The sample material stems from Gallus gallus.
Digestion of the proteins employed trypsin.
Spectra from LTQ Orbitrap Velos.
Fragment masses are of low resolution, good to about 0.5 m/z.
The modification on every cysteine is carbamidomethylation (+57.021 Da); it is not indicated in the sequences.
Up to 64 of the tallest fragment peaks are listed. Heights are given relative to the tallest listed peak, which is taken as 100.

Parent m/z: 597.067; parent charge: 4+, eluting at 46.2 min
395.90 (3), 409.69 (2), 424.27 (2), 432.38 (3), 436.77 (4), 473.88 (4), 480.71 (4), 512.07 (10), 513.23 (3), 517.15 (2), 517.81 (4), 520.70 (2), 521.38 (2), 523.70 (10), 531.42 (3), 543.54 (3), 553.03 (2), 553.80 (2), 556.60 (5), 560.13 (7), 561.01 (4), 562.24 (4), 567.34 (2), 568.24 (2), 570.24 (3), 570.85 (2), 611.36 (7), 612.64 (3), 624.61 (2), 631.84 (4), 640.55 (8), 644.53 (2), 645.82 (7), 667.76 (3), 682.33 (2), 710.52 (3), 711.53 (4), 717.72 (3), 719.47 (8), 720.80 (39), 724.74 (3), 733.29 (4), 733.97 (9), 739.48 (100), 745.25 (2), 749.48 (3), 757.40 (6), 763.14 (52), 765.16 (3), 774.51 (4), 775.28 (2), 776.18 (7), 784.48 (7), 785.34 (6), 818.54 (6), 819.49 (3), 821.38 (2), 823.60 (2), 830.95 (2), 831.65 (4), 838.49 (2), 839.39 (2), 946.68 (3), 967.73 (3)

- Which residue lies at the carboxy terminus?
  R = arginine.

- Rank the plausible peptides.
  * VAGSHPVAVQCQEAQLVVTVHR, probability 0.99

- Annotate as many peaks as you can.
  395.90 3 unassigned
409.69 2 unassigned
424.27 2 unassigned
432.38 3 unassigned
436.77 4 unassigned
473.88 4 unassigned
480.71 4 unassigned
512.07 10 y9++ or y4
513.23 3 unassigned
517.15 2 unassigned
517.81 4 unassigned
520.70 2 unassigned
521.38 2 unassigned
523.70 10 y13+++
531.42 3 unassigned
543.54 3 unassigned
553.03 2 unassigned
553.80 2 unassigned
556.60 5 unassigned
560.13 7 unassigned
561.01 4 unassigned
562.24 4 unassigned
567.34 2 unassigned
568.24 2 unassigned
570.24 3 unassigned
570.85 2 unassigned
611.36 7 y5
612.64 3 unassigned
624.61 2 unassigned
631.84 4 unassigned
640.55 8 unassigned
644.53 2 unassigned
645.82 7 unassigned
667.76 3 unassigned
682.33 2 unassigned
710.52 3 y6
711.53 4 unassigned
717.72 3 unassigned
719.47 8 b8
720.80 39 y12++
724.74 3 unassigned
733.29 4 unassigned
733.97 9 unassigned
739.48 100 y20+++
745.25 2 unassigned
749.48 3 unassigned
757.40 6 unassigned
763.14 52 y21+++
765.16 3 unassigned
774.51 4 unassigned
775.28 2 unassigned
776.18 7 unassigned
784.48 7 unassigned
785.34 6 unassigned
818.54 6 b9
819.49 3 b9 13C
821.38 2 unassigned
823.60 2 y7
830.95 2 unassigned
831.65 4 unassigned
838.49 2 unassigned
839.39 2 unassigned
946.68 3 b10
967.73 3 unassigned

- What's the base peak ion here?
  m/z 739.48 is identified as y20+++, representing the last 20 residues (GSHPVAVQCQEAQLVVTVHR), charge 3+.